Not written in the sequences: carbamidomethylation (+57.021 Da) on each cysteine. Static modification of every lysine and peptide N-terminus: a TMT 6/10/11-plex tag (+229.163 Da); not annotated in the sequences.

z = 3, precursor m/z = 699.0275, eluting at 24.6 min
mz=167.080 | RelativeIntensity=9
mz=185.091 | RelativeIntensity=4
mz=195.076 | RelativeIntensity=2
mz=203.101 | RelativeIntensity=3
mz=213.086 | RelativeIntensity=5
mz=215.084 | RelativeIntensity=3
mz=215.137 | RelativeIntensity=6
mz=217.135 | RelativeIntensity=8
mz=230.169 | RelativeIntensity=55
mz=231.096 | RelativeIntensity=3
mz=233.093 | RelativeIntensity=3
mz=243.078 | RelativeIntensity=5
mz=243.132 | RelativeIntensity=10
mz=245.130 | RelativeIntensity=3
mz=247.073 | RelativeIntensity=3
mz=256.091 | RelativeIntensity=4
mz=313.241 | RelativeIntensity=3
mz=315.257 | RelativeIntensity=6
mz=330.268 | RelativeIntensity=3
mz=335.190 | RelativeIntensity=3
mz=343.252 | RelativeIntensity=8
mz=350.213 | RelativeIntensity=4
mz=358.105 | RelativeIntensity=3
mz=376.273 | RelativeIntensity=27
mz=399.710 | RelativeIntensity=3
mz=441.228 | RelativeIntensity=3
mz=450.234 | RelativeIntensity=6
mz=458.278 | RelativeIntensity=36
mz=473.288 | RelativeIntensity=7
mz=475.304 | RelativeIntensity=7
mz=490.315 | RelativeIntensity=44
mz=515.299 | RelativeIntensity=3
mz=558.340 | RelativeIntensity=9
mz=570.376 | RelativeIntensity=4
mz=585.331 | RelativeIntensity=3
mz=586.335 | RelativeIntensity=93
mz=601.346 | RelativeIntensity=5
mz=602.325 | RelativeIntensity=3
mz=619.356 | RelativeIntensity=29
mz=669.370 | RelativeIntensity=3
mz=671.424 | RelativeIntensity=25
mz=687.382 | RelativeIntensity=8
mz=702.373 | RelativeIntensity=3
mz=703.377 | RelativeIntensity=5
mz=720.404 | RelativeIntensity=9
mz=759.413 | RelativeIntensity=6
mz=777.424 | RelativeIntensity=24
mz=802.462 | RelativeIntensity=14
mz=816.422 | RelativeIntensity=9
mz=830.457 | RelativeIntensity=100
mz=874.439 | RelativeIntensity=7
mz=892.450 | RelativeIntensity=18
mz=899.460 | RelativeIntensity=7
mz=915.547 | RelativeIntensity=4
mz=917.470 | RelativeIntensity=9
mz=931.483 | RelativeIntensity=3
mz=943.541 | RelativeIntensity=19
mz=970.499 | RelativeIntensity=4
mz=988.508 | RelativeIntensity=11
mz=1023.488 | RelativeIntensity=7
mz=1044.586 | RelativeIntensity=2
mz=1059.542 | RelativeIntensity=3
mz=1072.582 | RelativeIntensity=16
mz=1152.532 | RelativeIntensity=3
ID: IDQLMIEMDGTENK 99%
Modified residues: only the fixed ones; Elemental formula: C83[13C]8H153N19[15N]2O30S2; Precursor error: -6.5 ppm; Share of listed intensity explained: 79%; Bond coverage: 12 of 13; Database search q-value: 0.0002; Neutral mass: 2094.061 Da
Assigned peaks:
203.101 int TE-CO
213.086 int TE-H2O
215.137 int IE-CO
217.135 int LM-CO
230.169 cleaved tag
231.096 int TE
243.132 int IE
245.130 int LM
247.073 int MD
315.257 a1
343.252 b1
376.273 y1
458.278 b2
473.288 y2-NH3
490.315 y2
558.340 a3
586.335 b3
601.346 y3-H2O
602.325 y3-NH3
619.356 y3
703.377 y4-NH3
720.404 y4
759.413 y5-H2O
777.424 y5
802.462 a5
830.457 b5
874.439 y6-H2O
892.450 y6
915.547 a6
943.541 b6
1023.488 y7
1044.586 a7
1072.582 b7
1152.532 y8

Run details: The peptides come from proteins digested with trypsin. Note that fragmentation was by HCD.